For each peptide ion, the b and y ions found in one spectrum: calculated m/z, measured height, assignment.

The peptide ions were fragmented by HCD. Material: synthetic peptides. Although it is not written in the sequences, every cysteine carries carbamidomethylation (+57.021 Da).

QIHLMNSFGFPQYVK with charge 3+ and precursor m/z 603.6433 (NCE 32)
(147.113 11.0) [y1]
(242.150 1.0) [b2]
(246.181 5.0) [y2]
(317.682 29.0) [y5++]
(369.192 3.0) [b6++]
(379.209 14.0) [b3]
(391.216 5.0) [y6++]
(409.245 21.0) [y3]
(412.708 4.0) [b7++]
(492.293 11.0) [b4]
(514.753 1.0) [b9++]
(537.303 5.0) [y4]
(623.333 10.0) [b5]
(634.356 100.0) [y5]
(737.376 8.0) [b6]
(781.424 10.0) [y6]
(824.408 17.0) [b7]
(838.446 49.0) [y7]
(985.514 5.0) [y8]
(1028.498 10.0) [b9]
(1072.546 1.0) [y9]
(1175.567 1.0) [b10]

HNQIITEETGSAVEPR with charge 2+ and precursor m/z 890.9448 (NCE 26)
(175.119 5.0) [y1]
(252.109 94.0) [b2]
(272.172 75.0) [y2]
(380.168 41.0) [b3]
(401.214 27.0) [y3]
(493.252 87.0) [b4]
(571.320 7.0) [y5]
(606.336 63.0) [b5]
(658.352 5.0) [y6]
(707.383 9.0) [b6]
(715.373 28.0) [y7]
(816.421 29.0) [y8]
(822.415 14.0) [y15++]
(836.426 18.0) [b7]
(945.464 38.0) [y9]
(965.469 8.0) [b8]
(1066.516 8.0) [b9]
(1074.506 29.0) [y10]
(1175.554 100.0) [y11]
(1210.570 7.0) [b11]
(1288.638 73.0) [y12]
(1380.675 7.0) [b13]
(1401.722 20.0) [y13]
(1509.718 21.0) [b14]
(1529.781 27.0) [y14]
(1643.823 6.0) [y15]

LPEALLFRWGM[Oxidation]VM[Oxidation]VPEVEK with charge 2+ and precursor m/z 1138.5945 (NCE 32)
(147.113 6.4) [y1]
(211.144 2.6) [b2]
(276.155 11.5) [y2]
(340.187 3.8) [b3]
(375.224 17.9) [y3]
(411.224 10.3) [b4]
(524.308 10.3) [b5]
(601.319 100.0) [y5]
(637.392 5.1) [b6]
(700.388 11.5) [y6]
(715.387 3.8) [b12++]
(784.460 2.6) [b7]
(788.904 9.0) [b13++]
(838.439 3.8) [b14++]
(847.423 5.1) [y7]
(940.561 7.7) [b8]
(951.486 2.6) [b16++]
(969.005 3.8) [y16++]
(1126.641 3.8) [b9]
(1183.662 2.6) [b10]
(1429.766 3.8) [b12]
(1576.802 2.6) [b13]
(1675.870 6.4) [b14]

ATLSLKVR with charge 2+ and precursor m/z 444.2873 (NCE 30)
(173.092 23.0) [b2]
(175.119 11.0) [y1]
(258.187 2.0) [y4++]
(274.187 8.0) [y2]
(286.176 1.0) [b3]
(301.703 19.0) [y5++]
(358.245 36.0) [y6++]
(373.208 3.0) [b4]
(402.282 20.0) [y3]
(408.769 28.0) [y7++]
(515.366 28.0) [y4]
(602.398 100.0) [y5]
(715.482 61.0) [y6]
(816.530 5.0) [y7]

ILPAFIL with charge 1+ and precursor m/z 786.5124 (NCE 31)
(227.175 52.6) [b2]
(324.228 26.9) [b3]
(395.265 100.0) [b4]
(542.334 78.2) [b5]
(560.344 92.3) [y5]
(655.418 19.2) [b6]
(673.428 16.7) [y6]

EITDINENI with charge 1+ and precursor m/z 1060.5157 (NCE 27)
(243.134 18.0) [b2]
(246.145 16.0) [y2]
(344.182 5.0) [b3]
(375.187 5.0) [y3]
(459.209 100.0) [b4]
(489.230 19.0) [y4]
(572.293 38.0) [b5]
(602.314 5.0) [y5]
(686.336 16.0) [b6]
(717.341 4.0) [y6]
(815.378 34.0) [b7]
(818.389 6.0) [y7]
(929.421 9.0) [b8]

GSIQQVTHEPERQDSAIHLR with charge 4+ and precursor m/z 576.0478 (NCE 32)
(145.061 16.7) [b2]
(175.119 13.9) [y1]
(213.135 5.6) [y3++]
(258.145 5.6) [b3]
(269.677 2.8) [y4++]
(288.203 8.3) [y2]
(348.711 5.6) [y6++]
(425.262 19.4) [y3]
(441.237 2.8) [y11+++]
(514.262 5.6) [b5]
(529.938 25.0) [y13+++]
(538.346 5.6) [y4]
(548.305 5.6) [y9++]
(563.620 33.3) [y14+++]
(596.643 30.6) [y15+++]
(609.383 2.8) [y5]
(639.329 50.0) [y16+++]
(661.352 100.0) [y11++]
(682.016 63.9) [y17+++]
(696.415 13.9) [y6]
(719.710 44.4) [y18+++]
(725.873 36.1) [y12++]
(748.721 2.8) [y19+++]
(794.403 33.3) [y13++]
(803.384 5.6) [b14++]
(811.442 2.8) [y7]
(844.927 55.6) [y14++]
(851.437 2.8) [b8]
(882.419 5.6) [b16++]
(894.461 30.6) [y15++]
(938.961 2.8) [b17++]
(958.490 16.7) [y16++]

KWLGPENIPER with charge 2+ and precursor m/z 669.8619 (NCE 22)
(175.119 15.0) [y1]
(315.182 36.0) [b2]
(401.214 34.0) [y3]
(427.722 4.0) [y7++]
(428.266 40.0) [b3]
(456.233 5.0) [y8++]
(485.287 20.0) [b4]
(512.775 7.0) [y9++]
(514.298 6.0) [y4]
(605.814 92.0) [y10++]
(628.341 9.0) [y5]
(711.382 7.0) [b6]
(825.425 2.0) [b7]
(854.437 36.0) [y7]
(911.458 100.0) [y8]
(938.509 18.0) [b8]
(1024.542 100.0) [y9]
(1164.605 10.0) [b10]
(1210.621 50.0) [y10]

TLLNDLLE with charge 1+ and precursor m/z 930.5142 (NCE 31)
(215.139 100.0) [b2]
(328.223 37.0) [b3]
(557.293 99.0) [b5]
(670.377 35.0) [b6]
(783.461 15.0) [b7]

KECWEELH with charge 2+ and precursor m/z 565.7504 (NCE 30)
(156.077 100.0) [y1]
(258.145 4.0) [b2]
(269.161 25.0) [y2]
(398.203 7.0) [y3]
(418.175 4.0) [b3]
(437.182 2.0) [y6++]
(527.246 6.0) [y4]
(604.255 2.0) [b4]
(713.325 7.0) [y5]
(733.297 3.0) [b5]
(862.340 10.0) [b6]
(873.356 14.0) [y6]
(975.424 17.0) [b7]
(1002.399 13.0) [y7]

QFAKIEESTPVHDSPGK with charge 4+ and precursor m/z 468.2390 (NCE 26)
(147.113 29.0) [y1]
(204.134 5.3) [y2]
(301.187 13.2) [y3]
(320.656 39.5) [y6++]
(388.219 18.4) [y4]
(418.717 100.0) [y8++]
(503.246 36.8) [y5]
(508.595 31.6) [y14+++]
(512.757 31.6) [y10++]
(532.274 68.4) [y15+++]
(556.274 5.3) [b15+++]
(577.278 36.8) [y11++]
(581.297 26.3) [y16+++]
(640.305 36.8) [y6]
(641.799 23.7) [y12++]
(698.341 21.1) [y13++]
(739.373 5.3) [y7]
(836.426 26.3) [y8]

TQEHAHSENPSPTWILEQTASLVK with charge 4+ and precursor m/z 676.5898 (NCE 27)
(147.113 24.4) [y1]
(230.114 4.9) [b2]
(246.181 9.8) [y2]
(359.265 4.9) [y3]
(373.724 4.9) [y7++]
(446.297 19.5) [y4]
(494.787 12.2) [y9++]
(517.334 17.1) [y5]
(517.718 7.3) [b9++]
(534.903 12.2) [b14+++]
(551.329 4.9) [y10++]
(567.252 4.9) [b5]
(572.597 9.8) [b15+++]
(609.760 26.8) [b11++]
(618.382 26.8) [y6]
(644.369 2.4) [y11++]
(708.811 73.2) [b13++]
(729.675 4.9) [b19+++]
(746.441 46.3) [y7]
(801.850 100.0) [b14++]
(825.415 4.9) [y22+++]
(858.392 65.9) [b15++]
(875.483 65.9) [y8]
(892.483 7.3) [y16++]
(914.934 19.5) [b16++]
(979.456 9.8) [b17++]
(988.567 53.7) [y9]
(1034.429 7.3) [b9]
(1101.651 7.3) [y10]
(1173.043 2.4) [b21++]
(1218.513 9.8) [b11]

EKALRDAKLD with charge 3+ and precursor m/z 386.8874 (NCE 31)
(134.045 50.0) [y1]
(247.129 28.0) [y2]
(299.687 4.0) [b5++]
(359.198 12.0) [y6++]
(415.740 22.0) [y7++]
(446.261 5.0) [y4]
(451.259 100.0) [y8++]
(456.767 6.0) [b8++]
(513.309 5.0) [b9++]
(515.306 10.0) [y9++]
(561.288 2.0) [y5]
(717.389 2.0) [y6]
(830.473 2.0) [y7]
(912.526 1.0) [b8]

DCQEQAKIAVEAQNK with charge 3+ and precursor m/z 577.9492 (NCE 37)
(147.113 24.0) [y1]
(195.111 2.0) [y3++]
(261.156 68.0) [y2]
(276.065 56.0) [b2]
(389.214 18.0) [y3]
(404.123 19.0) [b3]
(460.251 76.0) [y4]
(487.224 2.0) [b8++]
(500.793 8.0) [y9++]
(533.166 16.0) [b4]
(572.277 13.0) [b10++]
(589.294 80.0) [y5]
(600.341 2.0) [y11++]
(661.225 10.0) [b5]
(664.862 10.0) [y12++]
(688.362 72.0) [y6]
(728.891 8.0) [y13++]
(732.262 32.0) [b6]
(759.400 100.0) [y7]
(860.357 6.0) [b7]
(872.484 50.0) [y8]
(973.441 7.0) [b8]
(1000.579 13.0) [y9]
(1044.478 10.0) [b9]
(1071.616 9.0) [y10]